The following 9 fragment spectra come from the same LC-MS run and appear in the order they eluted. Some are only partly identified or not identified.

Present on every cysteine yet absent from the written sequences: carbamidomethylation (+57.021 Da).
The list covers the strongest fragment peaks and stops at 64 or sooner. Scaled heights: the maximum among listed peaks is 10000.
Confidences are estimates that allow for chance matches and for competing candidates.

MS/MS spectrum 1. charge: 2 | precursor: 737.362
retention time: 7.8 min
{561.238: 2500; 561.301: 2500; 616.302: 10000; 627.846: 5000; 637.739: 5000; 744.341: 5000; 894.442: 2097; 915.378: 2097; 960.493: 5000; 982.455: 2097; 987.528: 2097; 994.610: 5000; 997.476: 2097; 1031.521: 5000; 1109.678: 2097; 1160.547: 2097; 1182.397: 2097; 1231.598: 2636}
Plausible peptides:
- LEAEAEAQAEKER [0.90]
Calculated monoisotopic mass: 1472.7107 Da; Explained intensity: 42%; Backbone bonds with an ion: 5 of 12; Precursor neutral mass: 1472.709 Da; Residues whose order the peaks leave open: L1-E2, E6-A9, E10-R13
Marked peaks: 561.30 is y4, 960.49 is y8, 1031.52 is y9, 1160.55 is y10, 1231.60 is y11, 616.30 is y11 2+

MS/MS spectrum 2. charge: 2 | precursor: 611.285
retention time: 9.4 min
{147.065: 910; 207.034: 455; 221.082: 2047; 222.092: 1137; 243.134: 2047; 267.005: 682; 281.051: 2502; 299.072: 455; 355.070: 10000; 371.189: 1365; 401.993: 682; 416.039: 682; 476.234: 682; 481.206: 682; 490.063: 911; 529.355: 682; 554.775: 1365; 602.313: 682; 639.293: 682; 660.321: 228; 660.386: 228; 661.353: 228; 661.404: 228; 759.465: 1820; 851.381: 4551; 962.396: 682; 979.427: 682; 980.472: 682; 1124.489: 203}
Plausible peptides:
- LEQPDYEAEK [0.90]
Calculated monoisotopic mass: 1220.5561 Da; Explained intensity: 30%; Backbone bonds with an ion: 4 of 9; Precursor neutral mass: 1220.555 Da; Residues whose order the peaks leave open: L1-E2, P4-D5, E7-K10
Marked peaks: 476.23 is y4, 639.29 is y5, 851.38 is y7, 979.43 is y8, 243.13 is b2, 371.19 is b3, 962.40 is y8-NH3, 481.21 is y8-H2O 2+

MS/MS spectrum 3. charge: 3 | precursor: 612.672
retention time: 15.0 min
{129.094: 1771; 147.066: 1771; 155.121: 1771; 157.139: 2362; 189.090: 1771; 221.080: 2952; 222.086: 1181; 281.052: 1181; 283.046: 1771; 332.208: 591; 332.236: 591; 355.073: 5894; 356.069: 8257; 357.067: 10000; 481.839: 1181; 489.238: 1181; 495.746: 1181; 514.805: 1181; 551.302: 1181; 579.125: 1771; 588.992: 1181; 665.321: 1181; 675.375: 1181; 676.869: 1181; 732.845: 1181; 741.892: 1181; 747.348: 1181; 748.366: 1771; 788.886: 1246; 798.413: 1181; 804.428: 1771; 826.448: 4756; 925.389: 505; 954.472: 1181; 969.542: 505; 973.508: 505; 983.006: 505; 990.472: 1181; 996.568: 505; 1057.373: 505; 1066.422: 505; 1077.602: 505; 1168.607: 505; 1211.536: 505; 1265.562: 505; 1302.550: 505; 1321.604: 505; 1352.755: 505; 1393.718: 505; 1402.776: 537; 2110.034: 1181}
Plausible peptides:
- ALGLEPKHESVWDKVK [0.60]
- something else [0.40]
Precursor neutral mass: 1834.994 Da
Marked peaks: 675.38 is y5, 1352.76 is y11, 676.87 is y11 2+, 826.45 is y14 2+, 551.30 is y14 3+, 588.99 is y15 3+, 973.51 is y8-NH3

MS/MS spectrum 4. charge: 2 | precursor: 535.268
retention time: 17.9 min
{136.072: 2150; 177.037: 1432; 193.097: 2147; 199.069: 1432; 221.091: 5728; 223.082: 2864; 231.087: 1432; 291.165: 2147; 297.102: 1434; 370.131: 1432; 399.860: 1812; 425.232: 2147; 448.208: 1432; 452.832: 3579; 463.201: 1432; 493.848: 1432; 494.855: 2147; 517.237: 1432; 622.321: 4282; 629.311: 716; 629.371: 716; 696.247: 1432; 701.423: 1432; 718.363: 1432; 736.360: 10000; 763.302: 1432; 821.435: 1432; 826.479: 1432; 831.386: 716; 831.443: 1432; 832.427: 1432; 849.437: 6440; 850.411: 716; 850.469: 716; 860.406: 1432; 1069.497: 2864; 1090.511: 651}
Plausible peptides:
- GYINSPFSGK [0.90]
Calculated monoisotopic mass: 1068.5240 Da; Explained intensity: 49%; Backbone bonds with an ion: 4 of 9; Precursor neutral mass: 1068.521 Da; Residues whose order the peaks leave open: G1-Y2, S5-F7, S8-K10
Marked peaks: 291.17 is y3, 622.32 is y6, 736.36 is y7, 849.44 is y8, 425.23 is y8 2+, 221.09 is b2, 718.36 is y7-H2O, 831.44 is y8-H2O, 832.43 is y8-NH3, 517.24 is b5-H2O, 193.10 is a2

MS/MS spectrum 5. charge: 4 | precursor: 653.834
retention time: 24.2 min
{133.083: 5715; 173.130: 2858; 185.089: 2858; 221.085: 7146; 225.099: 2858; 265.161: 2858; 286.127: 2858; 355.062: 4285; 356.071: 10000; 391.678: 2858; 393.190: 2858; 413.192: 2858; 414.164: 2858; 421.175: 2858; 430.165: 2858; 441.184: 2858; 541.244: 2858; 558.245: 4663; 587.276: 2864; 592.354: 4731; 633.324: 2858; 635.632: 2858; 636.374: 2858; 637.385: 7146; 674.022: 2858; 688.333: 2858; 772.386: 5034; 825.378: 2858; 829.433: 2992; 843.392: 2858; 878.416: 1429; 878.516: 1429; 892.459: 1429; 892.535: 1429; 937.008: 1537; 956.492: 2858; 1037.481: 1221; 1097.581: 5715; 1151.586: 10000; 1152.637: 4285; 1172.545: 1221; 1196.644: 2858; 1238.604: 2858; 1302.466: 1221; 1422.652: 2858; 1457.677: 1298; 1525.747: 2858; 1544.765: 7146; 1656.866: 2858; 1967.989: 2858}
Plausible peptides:
- QSDGAVPSTLIPAHSPYGNQFGAGIK [0.90]
Calculated monoisotopic mass: 2611.3031 Da; Explained intensity: 26%; Backbone bonds with an ion: 8 of 25; Precursor neutral mass: 2611.307 Da; Residues whose order the peaks leave open: Q1-V6, P7-T9, P12-A13, P16-Q20, F21-K26
Marked peaks: 592.35 is y6, 1151.59 is y11, 1238.60 is y12, 688.33 is y13 2+, 772.39 is y15 2+, 1656.87 is y16, 558.25 is b6, 843.39 is b9, 1525.75 is y15-H2O, 825.38 is b9-H2O, 393.19 is int PAHS

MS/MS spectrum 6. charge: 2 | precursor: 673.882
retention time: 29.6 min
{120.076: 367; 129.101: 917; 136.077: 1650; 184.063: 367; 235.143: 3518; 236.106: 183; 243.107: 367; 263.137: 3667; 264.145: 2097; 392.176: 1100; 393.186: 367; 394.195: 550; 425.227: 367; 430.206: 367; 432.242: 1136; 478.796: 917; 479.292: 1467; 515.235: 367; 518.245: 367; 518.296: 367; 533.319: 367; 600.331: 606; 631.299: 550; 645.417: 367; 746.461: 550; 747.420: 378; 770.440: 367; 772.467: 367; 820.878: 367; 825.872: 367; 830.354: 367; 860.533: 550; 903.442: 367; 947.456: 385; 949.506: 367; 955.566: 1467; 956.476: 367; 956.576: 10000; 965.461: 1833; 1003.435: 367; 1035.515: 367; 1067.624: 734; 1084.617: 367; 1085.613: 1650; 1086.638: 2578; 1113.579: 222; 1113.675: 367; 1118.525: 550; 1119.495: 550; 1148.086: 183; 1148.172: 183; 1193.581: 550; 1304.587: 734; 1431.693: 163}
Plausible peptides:
- VYEPLTLVGLDK [0.90]
Calculated monoisotopic mass: 1345.7493 Da; Explained intensity: 31%; Backbone bonds with an ion: 4 of 11; Precursor neutral mass: 1345.749 Da; Residues whose order the peaks leave open: V1-Y2, P4-V8, G9-L10, D11-K12
Marked peaks: 432.24 is y4, 955.57 is y9, 1084.62 is y10, 263.14 is b2, 392.18 is b3, 1085.61 is b10, 129.10 is y1-H2O, 235.14 is a2, 136.08 is imm Y

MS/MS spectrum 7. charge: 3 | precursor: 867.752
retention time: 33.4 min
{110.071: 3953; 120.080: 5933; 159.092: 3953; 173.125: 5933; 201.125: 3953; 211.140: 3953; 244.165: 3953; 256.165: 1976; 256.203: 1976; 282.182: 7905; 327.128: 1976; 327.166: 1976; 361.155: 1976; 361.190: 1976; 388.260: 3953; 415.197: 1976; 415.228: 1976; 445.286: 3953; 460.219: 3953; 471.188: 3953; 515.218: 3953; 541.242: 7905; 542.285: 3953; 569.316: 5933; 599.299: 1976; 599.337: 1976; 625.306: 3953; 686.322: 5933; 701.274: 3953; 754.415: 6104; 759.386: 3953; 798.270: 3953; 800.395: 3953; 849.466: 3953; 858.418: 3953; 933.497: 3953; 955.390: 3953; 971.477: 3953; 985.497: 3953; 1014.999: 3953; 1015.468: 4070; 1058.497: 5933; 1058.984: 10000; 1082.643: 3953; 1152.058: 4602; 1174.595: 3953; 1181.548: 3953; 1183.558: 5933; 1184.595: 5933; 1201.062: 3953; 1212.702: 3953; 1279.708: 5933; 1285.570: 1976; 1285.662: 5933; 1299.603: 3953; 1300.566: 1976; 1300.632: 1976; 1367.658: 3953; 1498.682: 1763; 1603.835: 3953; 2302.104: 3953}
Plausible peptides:
- LSVWSSLTEDAIDDHGLMADGQLK [0.90]
Calculated monoisotopic mass: 2600.2428 Da; Explained intensity: 30%; Backbone bonds with an ion: 9 of 23; Precursor neutral mass: 2600.234 Da; Residues whose order the peaks leave open: L1-S2, L7-I12, D14-D20, Q22-K24
Marked peaks: 388.26 is y3, 445.29 is y4, 1184.60 is y11, 1299.60 is y12, 971.48 is y18 2+, 1015.00 is y19 2+, 1058.50 is y20 2+, 2302.10 is y21, 1201.06 is y22 2+, 201.13 is b2, 542.29 is y5-H2O, 282.18 is b3-H2O, 985.50 is b9-H2O, 173.13 is a2, 361.16 is int WSS, 110.07 is imm H, 159.09 is imm W

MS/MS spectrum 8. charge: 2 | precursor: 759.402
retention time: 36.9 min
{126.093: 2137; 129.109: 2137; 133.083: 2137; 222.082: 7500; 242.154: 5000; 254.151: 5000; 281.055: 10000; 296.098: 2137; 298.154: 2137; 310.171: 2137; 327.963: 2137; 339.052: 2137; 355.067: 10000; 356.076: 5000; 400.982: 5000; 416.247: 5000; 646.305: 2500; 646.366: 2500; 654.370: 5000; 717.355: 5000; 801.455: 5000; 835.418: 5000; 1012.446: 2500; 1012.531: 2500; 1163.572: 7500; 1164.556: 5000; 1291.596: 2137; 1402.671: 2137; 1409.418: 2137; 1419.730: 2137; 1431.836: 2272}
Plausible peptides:
- AGLLGLEFWDPATK [0.90]
Calculated monoisotopic mass: 1516.7926 Da; Explained intensity: 26%; Backbone bonds with an ion: 5 of 13; Precursor neutral mass: 1516.789 Da; Residues whose order the peaks leave open: A1-L3, G5-E7, W9-D10, P11-K14
Marked peaks: 416.25 is y4, 717.36 is y6, 1163.57 is y10, 242.15 is b3, 654.37 is b7, 801.46 is b8

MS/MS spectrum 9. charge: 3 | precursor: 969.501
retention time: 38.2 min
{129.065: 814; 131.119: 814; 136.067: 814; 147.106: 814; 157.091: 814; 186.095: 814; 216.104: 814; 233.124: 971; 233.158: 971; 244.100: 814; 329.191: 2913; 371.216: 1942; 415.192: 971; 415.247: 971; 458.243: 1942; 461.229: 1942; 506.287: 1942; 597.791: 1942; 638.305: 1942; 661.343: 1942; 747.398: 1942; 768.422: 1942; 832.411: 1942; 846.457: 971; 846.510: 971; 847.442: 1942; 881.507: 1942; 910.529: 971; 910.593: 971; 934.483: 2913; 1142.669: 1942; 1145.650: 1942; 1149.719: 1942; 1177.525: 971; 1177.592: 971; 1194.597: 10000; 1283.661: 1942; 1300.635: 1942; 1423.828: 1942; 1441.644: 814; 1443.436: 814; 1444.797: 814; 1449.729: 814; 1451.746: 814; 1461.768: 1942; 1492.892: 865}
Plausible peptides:
- AVDLANALIGGFESPSGLPYSSVNLETGK [0.90]
Calculated monoisotopic mass: 2905.4709 Da; Explained intensity: 32%; Backbone bonds with an ion: 7 of 28; Precursor neutral mass: 2905.481 Da; Residues whose order the peaks leave open: A1-L8, G10-P15, S16-L18, P19-Y20, S22-V23, N24-K29
Marked peaks: 661.34 is y6, 847.44 is y8, 934.48 is y9, 1194.60 is y11, 1451.75 is y14, 768.42 is b8, 881.51 is b9, 638.31 is b7-NH3

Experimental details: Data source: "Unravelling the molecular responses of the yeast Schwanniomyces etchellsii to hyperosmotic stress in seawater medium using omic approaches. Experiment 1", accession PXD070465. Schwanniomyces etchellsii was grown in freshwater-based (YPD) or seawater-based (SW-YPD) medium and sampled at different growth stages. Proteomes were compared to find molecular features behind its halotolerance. Cells lysed, protein cleaned on 1D SDS-PAGE gel, trypsin digestion; nanoLC C18, 45 min gradient, TripleTOF 6600plus in SWATH mode, spectral library from gel slices. Sample conditions: organism: Schwanniomyces etchellsii; strain: CECT 11406; material: yeast cells. The protease here was trypsin. The mass spectrometer was TripleTOF 6600+.